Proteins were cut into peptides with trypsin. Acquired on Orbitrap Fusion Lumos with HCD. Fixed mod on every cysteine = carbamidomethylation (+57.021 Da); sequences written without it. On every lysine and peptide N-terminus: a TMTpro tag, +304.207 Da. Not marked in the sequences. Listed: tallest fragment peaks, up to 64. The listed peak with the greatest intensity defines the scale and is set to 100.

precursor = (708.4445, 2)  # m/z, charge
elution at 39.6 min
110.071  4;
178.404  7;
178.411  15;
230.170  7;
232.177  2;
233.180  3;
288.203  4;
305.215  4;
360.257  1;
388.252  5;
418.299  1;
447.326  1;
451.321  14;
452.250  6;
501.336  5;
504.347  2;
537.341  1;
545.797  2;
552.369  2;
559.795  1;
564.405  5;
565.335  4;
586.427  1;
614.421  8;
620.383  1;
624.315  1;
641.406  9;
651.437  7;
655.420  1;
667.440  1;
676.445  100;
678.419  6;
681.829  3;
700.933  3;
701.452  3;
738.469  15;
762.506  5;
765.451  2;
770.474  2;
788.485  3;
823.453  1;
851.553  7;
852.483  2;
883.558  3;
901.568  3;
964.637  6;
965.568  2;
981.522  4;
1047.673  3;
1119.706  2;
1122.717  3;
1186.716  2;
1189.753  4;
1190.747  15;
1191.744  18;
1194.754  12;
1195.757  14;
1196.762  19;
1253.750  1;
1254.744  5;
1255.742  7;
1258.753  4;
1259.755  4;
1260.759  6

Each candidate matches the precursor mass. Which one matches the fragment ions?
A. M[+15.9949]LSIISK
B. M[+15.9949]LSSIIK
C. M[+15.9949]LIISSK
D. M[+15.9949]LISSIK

Final answer: D, M[+15.9949]LISSIK.

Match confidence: very strong
Peak annotations:
- 305.22: tag ion
- 451.32: y1
- 452.25: b1
- 501.34: b2-CH4SO
- 537.34: a2
- 564.41: y2
- 565.34: b2
- 614.42: b3-CH4SO
- 651.44: y3
- 676.45: prec-CH4SO^2+
- 678.42: b3
- 701.45: b4-CH4SO
- 738.47: y4
- 765.45: b4
- 788.49: b5-CH4SO
- 851.55: y5
- 852.48: b5
- 901.57: b6-CH4SO
- 964.64: y6
- 965.57: b6